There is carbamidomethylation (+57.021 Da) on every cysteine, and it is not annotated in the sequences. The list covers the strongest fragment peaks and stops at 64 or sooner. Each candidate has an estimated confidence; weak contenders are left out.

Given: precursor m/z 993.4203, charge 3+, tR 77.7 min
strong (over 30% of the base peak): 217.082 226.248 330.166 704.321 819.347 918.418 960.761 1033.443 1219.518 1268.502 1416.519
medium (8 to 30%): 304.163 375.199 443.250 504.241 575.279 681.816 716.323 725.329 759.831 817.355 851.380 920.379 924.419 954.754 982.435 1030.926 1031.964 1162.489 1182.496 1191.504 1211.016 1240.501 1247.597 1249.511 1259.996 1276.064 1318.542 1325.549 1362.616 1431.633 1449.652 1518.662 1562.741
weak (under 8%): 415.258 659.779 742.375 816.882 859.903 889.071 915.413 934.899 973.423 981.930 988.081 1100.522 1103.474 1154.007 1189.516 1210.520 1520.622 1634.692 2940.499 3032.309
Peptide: SEIIGNQDKDFDSIS[Phospho]SEDVDEAEAER 0.75; or SEIIGNQDKDFDSISS[Phospho]EDVDEAEAER 0.25
Labelled peaks for the leading candidate: 217.082 = b_2, 304.163 = y_2, 330.166 = b_3, 375.199 = y_3, 415.258 = a_4, 443.250 = b_4, 504.241 = y_4, 575.279 = y_5, 659.779 = y_12-H3PO4++, 681.816 = b_12++, 704.321 = y_6, 716.323 = b_13-H2O++, 725.329 = b_13++, 742.375 = b_7, 759.831 = y_14-H3PO4++, 817.355 = y_15-H3PO4++, 819.347 = y_7, 859.903 = b_16-H3PO4++, 918.418 = y_8, 924.419 = b_17-H3PO4++, 960.761 = precursor-H3PO4+++, 981.930 = b_18-H3PO4++, 982.435 = b_18-H3PO4++ isotope, 1030.926 = b_18++, 1033.443 = y_9, 1100.522 = b_10, 1162.489 = y_10, 1219.518 = y_22-H3PO4++, 1247.597 = b_11, 1249.511 = y_11, 1259.996 = y_22-NH3++, 1268.502 = y_22++, 1276.064 = y_23-H3PO4++, 1318.542 = y_12-H3PO4, 1362.616 = b_12, 1416.519 = y_12, 1431.633 = b_13-H2O, 1449.652 = b_13, 1518.662 = y_14-H3PO4, 1562.741 = b_14

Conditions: Species sampled: Arabidopsis thaliana. Sample conditions: strain: Col-0; genotype: wild type; material: root; treatment: abscisic acid (ABA); dose: 50 µM; time: 0 min; extract: phosphopeptide enrichment (HAMMOC). Digestion protease: trypsin. Acquired on Q Exactive with HCD.